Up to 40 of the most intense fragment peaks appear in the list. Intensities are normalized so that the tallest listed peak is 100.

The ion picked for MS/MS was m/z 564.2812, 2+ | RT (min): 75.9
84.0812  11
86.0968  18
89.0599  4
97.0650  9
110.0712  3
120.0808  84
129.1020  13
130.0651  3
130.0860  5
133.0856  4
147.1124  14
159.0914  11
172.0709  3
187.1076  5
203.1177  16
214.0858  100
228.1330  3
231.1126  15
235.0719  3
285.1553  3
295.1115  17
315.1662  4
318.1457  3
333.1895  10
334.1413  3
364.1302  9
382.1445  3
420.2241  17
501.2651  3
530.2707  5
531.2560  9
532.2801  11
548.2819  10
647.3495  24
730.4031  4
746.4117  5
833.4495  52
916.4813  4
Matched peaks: imm K-17 (84.0812) | imm F (120.0808) | y1-18 (129.1020) | y1-17 (130.0860) | y1 (147.1124) | imm W (159.0914) | SV internal (187.1076) | VQ internal (228.1330) | b2-64 (231.1126) | M[+15.9949]S internal (235.0719) | b2 (295.1115) | VQS internal (315.1662) | b3-64 (318.1457) | y2 (333.1895) | M[+15.9949]SV internal (334.1413) | b3-18 (364.1302) | b3 (382.1445) | y3 (420.2241) | y4-18 (530.2707) | y4-17 (531.2560) | precursor-64^2 (532.2801) | y4 (548.2819) | y5 (647.3495) | y6 (746.4117) | y7 (833.4495) | y8-64 (916.4813)
Putative IDs: {"FM[+15.9949]SVVQSWK": "99%"}
Modified residues: oxidation on M2; Calculated monoisotopic mass: 1126.5481 Da; Mass error: -0.2 ppm; Explained intensity: 67%; Backbone bonds with an ion: 7 of 8; Protein match: Ubiquitin thioesterase (CHLRE_10g441500v5, A8IIC5); Position in protein: 112-120; Organism: Chlamydomonas reinhardtii; Precursor neutral mass: 1126.548 Da; Residues whose order the peaks leave open: F1-M2

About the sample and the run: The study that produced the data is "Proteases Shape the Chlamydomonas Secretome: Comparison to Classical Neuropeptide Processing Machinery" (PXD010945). Organism of origin: Chlamydomonas reinhardtii. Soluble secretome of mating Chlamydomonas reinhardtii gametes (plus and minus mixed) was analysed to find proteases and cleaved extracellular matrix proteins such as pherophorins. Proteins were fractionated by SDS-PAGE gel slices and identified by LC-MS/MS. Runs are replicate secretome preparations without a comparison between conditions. Experimental condition: material: soluble secretome of mating gametes; extract: SDS-PAGE gel slice, tryptic digest. Proteins were subjected to digestion with trypsin. The instrument used was Orbitrap Fusion.